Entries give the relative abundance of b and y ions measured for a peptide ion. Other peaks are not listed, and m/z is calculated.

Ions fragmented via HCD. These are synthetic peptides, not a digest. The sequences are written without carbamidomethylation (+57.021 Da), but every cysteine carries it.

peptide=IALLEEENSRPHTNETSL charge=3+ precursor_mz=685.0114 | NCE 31
110.0706 26 immonium H
132.1019 18 y1
185.1284 100 b2
219.1339 32 y2
298.2125 32 b3
320.1816 6 y3
411.2966 2 b4
527.7675 1 y9++
540.3392 1 b5
563.2672 8 y5
626.8303 1 b11++
669.3818 3 b6
692.8262 4 y12++
695.3597 5 b12++
745.8835 1 b13++
757.3475 5 y13++
801.3737 1 y7
821.8688 26 y14++
867.4263 1 b15++
878.4108 21 y15++
898.4265 15 y8
917.9501 11 b16++
934.9529 22 y16++
961.4661 7 b17++
970.4714 23 y17++
1141.5596 4 y10
1155.6005 4 b10
1252.6532 2 b11
1255.6025 1 y11
1384.6451 1 y12
1513.6877 1 y13
1642.7303 2 y14

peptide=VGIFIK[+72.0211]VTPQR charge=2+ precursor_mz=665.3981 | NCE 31
175.1190 75 y1
270.1812 45 b3
303.1775 21 y2
400.2303 55 y3
400.7349 8 y6++
417.2496 34 b4
457.2769 11 y7++
501.2780 59 y4
530.3337 4 b5
530.8111 15 y8++
587.3531 1 y9++
600.3464 57 y5
730.4498 5 b6
800.4625 100 y6
913.5466 57 y7
1060.6150 15 y8
1230.7205 8 y10

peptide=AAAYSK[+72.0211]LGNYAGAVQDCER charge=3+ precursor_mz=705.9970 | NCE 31
143.0815 37 b2
175.1190 100 y1
214.1186 25 b3
304.1616 13 y2
377.1819 13 b4
403.6767 3 y6++
474.7429 1 b9++
556.2745 11 b10++
591.7931 2 b11++
620.3038 16 b12++
641.7776 4 y11++
664.3301 3 b6
705.3566 25 b14++
707.2777 8 y5
726.8304 2 y13++
777.4141 9 b7
870.4045 4 y15++
934.4047 5 y8
948.4785 18 b9
951.9362 16 y16++
1111.5419 10 b10
1168.5051 2 y10
1182.5790 2 b11

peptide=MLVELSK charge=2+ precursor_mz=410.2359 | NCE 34
147.1128 31 y1
234.1448 100 y2
245.1318 24 b2
344.2002 2 b3
347.2289 74 y3
473.2428 1 b4
476.2715 42 y4
575.3399 83 y5
688.4240 25 y6

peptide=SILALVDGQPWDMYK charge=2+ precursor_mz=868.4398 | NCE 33
147.1128 13 y1
201.1234 58 b2
310.1761 12 y2
314.2074 67 b3
385.2445 50 b4
441.2166 15 y3
498.3286 12 b5
556.2435 21 y4
597.3970 1 b6
712.4240 2 b7
742.3229 2 y5
839.3756 100 y6
967.4342 1 y7
1024.4557 35 y8
1139.4827 44 y9
1238.5510 40 y10
1351.6351 20 y11
1422.6722 13 y12
1535.7562 4 y13